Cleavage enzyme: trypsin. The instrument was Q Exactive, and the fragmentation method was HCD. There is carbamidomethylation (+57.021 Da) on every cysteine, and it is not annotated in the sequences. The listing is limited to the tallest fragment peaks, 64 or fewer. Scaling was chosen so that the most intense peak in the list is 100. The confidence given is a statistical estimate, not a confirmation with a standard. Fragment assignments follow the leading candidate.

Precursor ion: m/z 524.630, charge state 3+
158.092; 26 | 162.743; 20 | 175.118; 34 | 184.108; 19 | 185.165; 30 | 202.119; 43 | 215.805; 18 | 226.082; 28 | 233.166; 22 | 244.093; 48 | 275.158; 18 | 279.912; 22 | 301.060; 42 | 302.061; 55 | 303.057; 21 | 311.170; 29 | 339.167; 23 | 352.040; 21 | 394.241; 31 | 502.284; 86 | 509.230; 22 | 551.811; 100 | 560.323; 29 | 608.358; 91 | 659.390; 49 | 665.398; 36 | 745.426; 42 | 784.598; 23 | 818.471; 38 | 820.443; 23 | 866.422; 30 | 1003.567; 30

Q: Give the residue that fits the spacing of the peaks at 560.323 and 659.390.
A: For a gap of 99.067, the match is valine (V), with residue mass 99.068.

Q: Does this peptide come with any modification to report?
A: No modification to report.

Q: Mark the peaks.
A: {"y1 +R": 175.12, "y4 +QEK": 560.32, "y5 +V": 659.39, "y6 2+ +K": 394.24, "y8 +TD": 1003.57, "y8 2+": 502.28, "y9 2+ +V": 551.81, "y10 2+ +I": 608.36, "b2 +EN": 244.09, "y1-NH3": 158.09, "b2-H2O": 226.08, "b3-H2O": 339.17}

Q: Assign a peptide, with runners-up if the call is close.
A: ENIIVTDKVQEKR, high

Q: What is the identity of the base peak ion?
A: For m/z 551.811, the assignment is y9 2+: the last 9 residues (VTDKVQEKR), charge 2+.

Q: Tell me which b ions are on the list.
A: b2.

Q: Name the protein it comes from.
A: Pyrroline-5-carboxylate reductase (proC, O66553), residues 33 to 45.

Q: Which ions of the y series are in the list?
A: y1, y4, y5, y6, y8, y9 and y10.